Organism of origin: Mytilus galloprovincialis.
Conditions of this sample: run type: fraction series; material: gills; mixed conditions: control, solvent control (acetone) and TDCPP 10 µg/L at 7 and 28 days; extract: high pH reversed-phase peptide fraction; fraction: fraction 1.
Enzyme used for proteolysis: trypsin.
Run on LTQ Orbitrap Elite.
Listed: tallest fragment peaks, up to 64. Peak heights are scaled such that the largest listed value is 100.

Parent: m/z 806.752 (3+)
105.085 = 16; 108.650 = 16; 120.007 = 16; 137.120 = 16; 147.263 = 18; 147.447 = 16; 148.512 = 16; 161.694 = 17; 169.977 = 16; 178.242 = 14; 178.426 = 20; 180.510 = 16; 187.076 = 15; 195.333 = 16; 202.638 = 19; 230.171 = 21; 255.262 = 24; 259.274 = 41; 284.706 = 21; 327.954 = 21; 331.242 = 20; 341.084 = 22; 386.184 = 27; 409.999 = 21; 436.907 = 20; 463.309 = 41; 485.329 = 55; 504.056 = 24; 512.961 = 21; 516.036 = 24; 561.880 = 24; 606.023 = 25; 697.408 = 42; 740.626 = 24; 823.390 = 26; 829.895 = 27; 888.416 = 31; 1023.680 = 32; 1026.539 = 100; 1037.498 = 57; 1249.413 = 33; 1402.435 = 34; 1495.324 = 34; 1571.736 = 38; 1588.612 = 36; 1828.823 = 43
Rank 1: [+229.1629]-AIAPDNTNIEISEDQDSK[+229.1629] (strong)
Modified residues: a TMT 6/10/11-plex tag on the N-terminus and a TMT 6/10/11-plex tag on K18; Formula: C96[13C]8H170N24[15N]2O39; Calculated monoisotopic mass: 2417.2328 Da; Cleavages seen: 5 of 17; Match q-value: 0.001; Protein: Limbic system-associated membrane protein (MGAL_10B066282, A0A8B6F200); Measured neutral mass: 2417.234 Da
Labelled peaks:
b8	1026.539
y7	1037.498
b3	485.329
b5	697.408
y2	463.309
tag ion	230.171